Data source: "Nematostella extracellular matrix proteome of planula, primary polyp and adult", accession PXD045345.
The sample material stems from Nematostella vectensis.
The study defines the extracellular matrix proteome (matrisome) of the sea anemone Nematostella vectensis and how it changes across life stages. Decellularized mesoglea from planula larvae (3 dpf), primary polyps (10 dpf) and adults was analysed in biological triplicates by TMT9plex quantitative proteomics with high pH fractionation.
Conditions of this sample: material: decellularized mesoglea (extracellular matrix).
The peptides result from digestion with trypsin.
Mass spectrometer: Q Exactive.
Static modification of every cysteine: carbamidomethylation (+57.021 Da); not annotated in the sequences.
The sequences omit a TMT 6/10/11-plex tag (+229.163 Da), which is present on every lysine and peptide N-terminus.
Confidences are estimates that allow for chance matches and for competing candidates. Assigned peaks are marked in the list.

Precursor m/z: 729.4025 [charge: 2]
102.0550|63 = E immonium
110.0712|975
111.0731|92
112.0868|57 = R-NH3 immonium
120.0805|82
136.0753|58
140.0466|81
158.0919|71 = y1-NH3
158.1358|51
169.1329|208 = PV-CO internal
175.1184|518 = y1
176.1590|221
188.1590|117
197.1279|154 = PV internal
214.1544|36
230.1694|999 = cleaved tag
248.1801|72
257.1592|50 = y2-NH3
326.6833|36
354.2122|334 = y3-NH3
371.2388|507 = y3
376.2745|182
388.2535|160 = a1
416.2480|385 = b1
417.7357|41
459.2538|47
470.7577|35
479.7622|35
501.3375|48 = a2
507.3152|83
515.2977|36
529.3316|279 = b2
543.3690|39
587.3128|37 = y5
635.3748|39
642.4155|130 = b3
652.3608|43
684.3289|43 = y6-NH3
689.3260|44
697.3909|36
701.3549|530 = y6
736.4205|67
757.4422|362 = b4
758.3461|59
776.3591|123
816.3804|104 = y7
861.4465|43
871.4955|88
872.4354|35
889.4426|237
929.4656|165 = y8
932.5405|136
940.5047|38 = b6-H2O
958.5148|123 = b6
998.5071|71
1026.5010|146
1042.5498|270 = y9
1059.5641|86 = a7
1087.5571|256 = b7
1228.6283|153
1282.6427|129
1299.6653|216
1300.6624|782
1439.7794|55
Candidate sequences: {"WLIDNSEPVR": "99%"}
Modifications: only the fixed ones; Theoretical neutral mass: 1456.7877 Da; Backbone bonds with an ion: 8 of 9; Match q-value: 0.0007; Order not fixed by the main ion series: P8-V9